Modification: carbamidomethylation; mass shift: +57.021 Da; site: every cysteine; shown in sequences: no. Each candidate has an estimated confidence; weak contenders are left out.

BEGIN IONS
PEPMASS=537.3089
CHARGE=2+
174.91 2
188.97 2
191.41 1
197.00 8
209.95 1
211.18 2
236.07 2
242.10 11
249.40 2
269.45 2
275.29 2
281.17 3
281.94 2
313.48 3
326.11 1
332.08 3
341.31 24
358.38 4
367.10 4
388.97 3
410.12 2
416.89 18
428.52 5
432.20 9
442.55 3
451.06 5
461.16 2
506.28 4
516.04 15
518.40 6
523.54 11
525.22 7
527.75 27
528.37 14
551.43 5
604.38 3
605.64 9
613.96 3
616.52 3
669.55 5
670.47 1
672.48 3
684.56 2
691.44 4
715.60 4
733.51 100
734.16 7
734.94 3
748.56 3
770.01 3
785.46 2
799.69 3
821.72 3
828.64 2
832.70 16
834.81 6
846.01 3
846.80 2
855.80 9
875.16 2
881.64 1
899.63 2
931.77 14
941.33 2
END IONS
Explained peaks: y4 = 523.54, y6 = 733.51, y7 = 832.70, y7^2+ = 416.89, y8 = 931.77, b3 = 242.10, b4 = 341.31, b6 = 551.43, b9 = 899.63, y4-NH3 = 506.28, y6-H2O = 715.60, b8-H2O = 691.44, p-H2O^2+ = 528.37
Likeliest peptide: AAVVPLGTW[Trp->Kynurenin]R (90%)
PTMs: oxidation to kynurenine on W9
Chemical formula: C49H80N14O13
Calculated mass: 1072.6029 Da
Precursor mass error: +0.3 ppm
Explained intensity: 52%
Bond coverage: 5 of 9
Source protein: 3-beta-hydroxysteroid-Delta(8),Delta(7)-isomerase (EBP, Q15125)
Location: 53-62
Precursor neutral mass: 1072.603 Da
Order not shown by the fragments: P5-L6, G7-W9

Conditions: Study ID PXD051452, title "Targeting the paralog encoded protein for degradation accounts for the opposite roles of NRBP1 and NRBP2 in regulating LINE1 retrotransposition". The sample was prepared from Homo sapiens. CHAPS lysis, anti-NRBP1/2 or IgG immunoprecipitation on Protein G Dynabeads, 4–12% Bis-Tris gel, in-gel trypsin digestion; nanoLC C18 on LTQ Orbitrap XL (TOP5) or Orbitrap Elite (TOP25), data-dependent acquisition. The proteins had been digested by trypsin. Fragment tolerance: 0.5 m/z.